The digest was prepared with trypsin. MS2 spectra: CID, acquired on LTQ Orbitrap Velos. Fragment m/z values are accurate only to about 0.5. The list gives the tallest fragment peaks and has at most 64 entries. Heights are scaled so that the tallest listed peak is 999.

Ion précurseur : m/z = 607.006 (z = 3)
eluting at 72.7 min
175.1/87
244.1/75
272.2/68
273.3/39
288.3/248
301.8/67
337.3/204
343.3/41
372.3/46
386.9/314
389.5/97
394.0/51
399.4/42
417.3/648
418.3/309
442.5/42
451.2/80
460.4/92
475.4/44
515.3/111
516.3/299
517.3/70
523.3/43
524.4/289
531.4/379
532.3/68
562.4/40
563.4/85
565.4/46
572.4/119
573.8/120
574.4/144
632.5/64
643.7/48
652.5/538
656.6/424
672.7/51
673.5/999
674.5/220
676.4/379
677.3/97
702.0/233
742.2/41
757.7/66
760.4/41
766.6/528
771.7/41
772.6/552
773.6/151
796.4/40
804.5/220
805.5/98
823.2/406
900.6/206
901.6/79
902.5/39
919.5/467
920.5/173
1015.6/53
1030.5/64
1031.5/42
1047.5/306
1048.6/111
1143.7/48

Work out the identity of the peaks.
175.1 (y1+); 288.3 (y2+); 417.3 (y3+); 516.3 (y4+); 676.4 (y5+); 804.5 (y6+); 919.5 (y7+); 460.4 (y7++); 1047.5 (y8+); 524.4 (y8++); 573.8 (y9++); 531.4 (b2+); 673.5 (b4+); 337.3 (b4++); 772.6 (b5+); 386.9 (b5++); 900.6 (b6+); 1015.6 (b7+); 1143.7 (b8+); 572.4 (b8++); 652.5 (b9++); 702.0 (b10++); 766.6 (b11++); 823.2 (b12++); 399.4 (y3-H2O+); 1030.5 (y8-NH3+); 515.3 (y8-H2O++); 563.4 (b8-H2O++); 517.3 (y4+ 13C); 532.3 (b2+ 13C); 674.5 (b4+ 13C); 677.3 (y5+ 13C); 773.6 (b5+ 13C); 805.5 (y6+ 13C); 901.6 (b6+ 13C); 920.5 (y7+ 13C); 1031.5 (y8-NH3+ 13C); 1048.6 (y8+ 13C)

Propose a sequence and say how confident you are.
(+304.21)-LLAAVQDQC(+57.02)VEIR
Posterior probability: 0.99

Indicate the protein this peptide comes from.
NBAS subunit of NRZ tethering complex (Nbas, F1M0U5, Rattus norvegicus), residues 134 to 146.

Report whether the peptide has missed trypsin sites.
There are none.

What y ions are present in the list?
y1, y2, y3, y4, y5, y6, y7, y8 and y9.

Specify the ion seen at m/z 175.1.
The peak at m/z 175.1 belongs to y1+, i.e. the last residue (R), charge 1+.